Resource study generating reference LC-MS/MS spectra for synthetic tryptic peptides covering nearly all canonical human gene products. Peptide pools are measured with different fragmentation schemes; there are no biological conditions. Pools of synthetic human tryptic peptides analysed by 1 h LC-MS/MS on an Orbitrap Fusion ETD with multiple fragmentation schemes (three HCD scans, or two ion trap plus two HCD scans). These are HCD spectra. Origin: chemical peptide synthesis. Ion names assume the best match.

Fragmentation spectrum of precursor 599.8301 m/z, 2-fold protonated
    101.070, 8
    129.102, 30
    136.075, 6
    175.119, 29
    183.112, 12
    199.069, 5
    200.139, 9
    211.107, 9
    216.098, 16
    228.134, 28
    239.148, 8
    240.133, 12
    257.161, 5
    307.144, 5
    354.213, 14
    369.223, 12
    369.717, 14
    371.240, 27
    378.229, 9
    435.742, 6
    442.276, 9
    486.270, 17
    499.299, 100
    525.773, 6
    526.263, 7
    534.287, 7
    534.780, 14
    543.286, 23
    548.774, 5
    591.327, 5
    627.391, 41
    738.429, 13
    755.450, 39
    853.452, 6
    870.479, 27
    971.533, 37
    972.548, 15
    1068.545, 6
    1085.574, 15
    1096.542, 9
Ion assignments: y1 175.12, y3 371.24, y4 442.28, y5 499.30, y6 627.39, y7 755.45, y7^2 378.23, y8 870.48, y8^2 435.74, y9 971.53, y9^2 486.27, y10 1085.57, y10^2 543.29, b2 228.13, y2-NH3 257.16, y3-NH3 354.21, y7-NH3 738.43, y7-NH3^2 369.72, y8-NH3 853.45, y10-NH3 1068.55, y10-H2O^2 534.29, y10-NH3^2 534.78, b2-NH3 211.11, a2 200.14, int. NT 216.10, Q immonium 101.07
Rank 1: INTDQKGAPVR
Certainty: almost certain, 99%
Modifications: none; Formula: C50H87N17O17; Calculated monoisotopic mass: 1197.6466 Da; Intensity explained: 79%